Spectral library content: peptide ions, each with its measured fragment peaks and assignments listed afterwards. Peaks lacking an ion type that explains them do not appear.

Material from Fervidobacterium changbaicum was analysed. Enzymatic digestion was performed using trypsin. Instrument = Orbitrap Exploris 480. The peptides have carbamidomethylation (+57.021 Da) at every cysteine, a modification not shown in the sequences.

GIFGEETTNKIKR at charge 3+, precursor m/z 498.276
[
120.081 | 1.00 <imm F>
129.114 | 0.04 <imm R>
143.118 | 0.76 <a2>
171.112 | 0.14 <b2>
175.119 | 0.49 <y1>
208.653 | 0.05 <y3(2+)>
303.214 | 0.17 <y2>
334.140 | 0.05 <internal FGE>
416.296 | 0.22 <y3>
486.784 | 0.04 <y8-NH3(2+)>
495.292 | 0.10 <y8(2+)>
559.813 | 0.07 <y9(2+)>
579.819 | 0.05 <y10-NH3(2+)>
588.324 | 0.35 <y10(2+)>
653.348 | 0.05 <y11-NH3(2+)>
658.438 | 0.06 <y5>
661.856 | 0.31 <y11(2+)>
759.486 | 0.07 <y6>
860.531 | 0.15 <y7>
989.565 | 0.07 <y8>
]
Probability correct: 99%